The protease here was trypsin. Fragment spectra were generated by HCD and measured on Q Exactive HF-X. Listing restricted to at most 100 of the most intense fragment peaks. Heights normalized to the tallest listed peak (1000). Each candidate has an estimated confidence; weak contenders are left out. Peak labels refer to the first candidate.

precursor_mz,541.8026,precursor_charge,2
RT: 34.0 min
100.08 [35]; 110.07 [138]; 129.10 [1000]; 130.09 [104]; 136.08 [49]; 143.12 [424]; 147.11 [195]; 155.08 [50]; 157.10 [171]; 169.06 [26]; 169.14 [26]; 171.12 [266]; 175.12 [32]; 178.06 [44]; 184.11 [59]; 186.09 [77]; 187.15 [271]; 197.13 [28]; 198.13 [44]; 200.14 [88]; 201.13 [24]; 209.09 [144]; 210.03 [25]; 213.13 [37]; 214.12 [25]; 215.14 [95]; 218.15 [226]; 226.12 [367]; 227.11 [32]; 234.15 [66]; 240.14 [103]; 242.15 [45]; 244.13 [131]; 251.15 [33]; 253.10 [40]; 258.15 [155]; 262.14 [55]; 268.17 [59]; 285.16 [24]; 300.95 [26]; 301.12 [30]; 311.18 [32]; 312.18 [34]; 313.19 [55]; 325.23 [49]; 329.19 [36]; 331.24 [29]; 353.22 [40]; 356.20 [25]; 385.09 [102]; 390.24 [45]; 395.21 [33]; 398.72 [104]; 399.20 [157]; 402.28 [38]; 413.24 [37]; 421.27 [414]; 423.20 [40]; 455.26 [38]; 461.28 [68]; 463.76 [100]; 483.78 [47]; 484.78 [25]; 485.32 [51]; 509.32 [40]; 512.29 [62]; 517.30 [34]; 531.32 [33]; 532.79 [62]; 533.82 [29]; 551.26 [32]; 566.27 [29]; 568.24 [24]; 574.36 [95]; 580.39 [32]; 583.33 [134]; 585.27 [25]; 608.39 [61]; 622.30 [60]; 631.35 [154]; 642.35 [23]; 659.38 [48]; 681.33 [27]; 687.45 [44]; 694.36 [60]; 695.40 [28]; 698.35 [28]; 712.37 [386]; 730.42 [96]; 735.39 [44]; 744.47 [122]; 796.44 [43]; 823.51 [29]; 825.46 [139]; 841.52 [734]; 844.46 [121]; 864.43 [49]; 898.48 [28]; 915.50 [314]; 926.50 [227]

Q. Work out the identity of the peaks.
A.
147.11	y1 +K
262.14	y2 +D
399.20	y3 +H
512.29	y4 +I
583.33	y5 +A
712.37	y6 +E
825.46	y7 +I
413.24	y7^2+
926.50	y8 +T
463.76	y8^2+
157.10	b2 +GV
258.15	b3 +T
130.09	y1-NH3
244.13	y2-H2O
694.36	y6-H2O
240.14	b3-H2O
353.22	b4-H2O
129.10	a2
532.79	parent-H2O^2+
110.07	immonium H

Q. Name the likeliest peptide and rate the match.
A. {"GVTIEAIHDK": "very strong"}